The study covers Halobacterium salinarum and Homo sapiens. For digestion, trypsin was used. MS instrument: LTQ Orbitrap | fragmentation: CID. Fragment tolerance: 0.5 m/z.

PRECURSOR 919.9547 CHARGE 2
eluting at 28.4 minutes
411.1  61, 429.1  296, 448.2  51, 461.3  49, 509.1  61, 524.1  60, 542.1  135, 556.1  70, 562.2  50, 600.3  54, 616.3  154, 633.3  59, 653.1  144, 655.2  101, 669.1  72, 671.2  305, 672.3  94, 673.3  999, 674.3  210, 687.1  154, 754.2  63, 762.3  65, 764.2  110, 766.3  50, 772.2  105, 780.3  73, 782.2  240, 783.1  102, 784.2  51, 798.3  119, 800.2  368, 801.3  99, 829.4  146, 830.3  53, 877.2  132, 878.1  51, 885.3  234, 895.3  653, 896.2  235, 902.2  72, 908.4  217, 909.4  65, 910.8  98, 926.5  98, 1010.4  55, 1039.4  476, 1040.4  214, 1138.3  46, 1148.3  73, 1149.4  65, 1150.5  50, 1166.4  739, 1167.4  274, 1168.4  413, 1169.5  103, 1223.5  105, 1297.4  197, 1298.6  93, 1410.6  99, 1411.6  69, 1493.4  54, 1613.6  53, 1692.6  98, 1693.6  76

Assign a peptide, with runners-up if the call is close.
PESDLEELPGVGPATAEK
Chance of being right: 0.99

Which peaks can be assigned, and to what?
y7 673.3, b11 1166.4, b8-18 895.3, y11 1039.4, y12 1168.4, b7 800.2, b6 671.2, b4 429.1, b11+i 1167.4, b7-18 782.2, b8-18+i 896.2, a8 885.3, y10-18 908.4, y11+i 1040.4, y7+i 674.3, y13 1297.4, y6 616.3, y9 829.4, b6-18 653.1, b5 542.1, b12 1223.5, y8 or a7 772.2, y12+i 1169.5, b7-18+i 783.1, y7-18 655.2, y14 1410.6, b7+i 801.3, b17 1692.6, parent-18^2 910.8, y10 926.5, b6+i 672.3, y13+i 1298.6, b17+i 1693.6, b11-18 1148.3, y14+i 1411.6, b11-18+i 1149.4, b4-18 411.1, b5-18 524.1, b9 1010.4, y9+i 830.3, y4 448.2

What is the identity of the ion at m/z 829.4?
m/z 829.4 is labelled y9, which refers to the last 9 residues (GVGPATAEK), charge 1+.

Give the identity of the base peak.
m/z 673.3 is identified as y7, representing the last 7 residues (GPATAEK), charge 1+.

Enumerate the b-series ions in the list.
b4, b5, b6, b7, b9, b11, b12 and b17.